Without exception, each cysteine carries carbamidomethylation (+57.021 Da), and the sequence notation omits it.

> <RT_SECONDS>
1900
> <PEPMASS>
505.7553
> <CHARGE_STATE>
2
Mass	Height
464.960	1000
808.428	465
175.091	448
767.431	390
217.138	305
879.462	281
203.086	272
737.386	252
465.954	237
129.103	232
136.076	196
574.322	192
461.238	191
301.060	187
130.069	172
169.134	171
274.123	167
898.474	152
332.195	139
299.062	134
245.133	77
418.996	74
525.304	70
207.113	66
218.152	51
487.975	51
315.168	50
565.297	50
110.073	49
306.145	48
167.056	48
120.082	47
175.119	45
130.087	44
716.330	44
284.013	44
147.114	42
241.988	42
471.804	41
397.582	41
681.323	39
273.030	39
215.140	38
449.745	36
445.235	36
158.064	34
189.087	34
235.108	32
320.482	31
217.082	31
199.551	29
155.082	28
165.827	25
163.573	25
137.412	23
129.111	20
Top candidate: MAAYIENAK
Match confidence: near certain, 99%
Competing matches: none
PTMs: none; Calculated monoisotopic mass: 1009.4903 Da; Bonds covered: 8 of 8; From protein: COP9 signalosome complex subunit 5 (COPS5, Q92905); Species: Homo sapiens; Order taken from the database: none
Matched peaks: 129.103 y1-18; 130.087 y1-17; 136.076 Imm-Y; 147.114 y1; 175.091 a2; 203.086 b2; 218.152 y2; 274.123 b3; 306.145 internal-AAY; 315.168 y3-17; 332.195 y3; 461.238 y4; 574.322 y5; 737.386 y6; 808.428 y7; 879.462 y8

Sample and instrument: The sample under study is from Homo sapiens. Tandem mass spectra were obtained by HCD.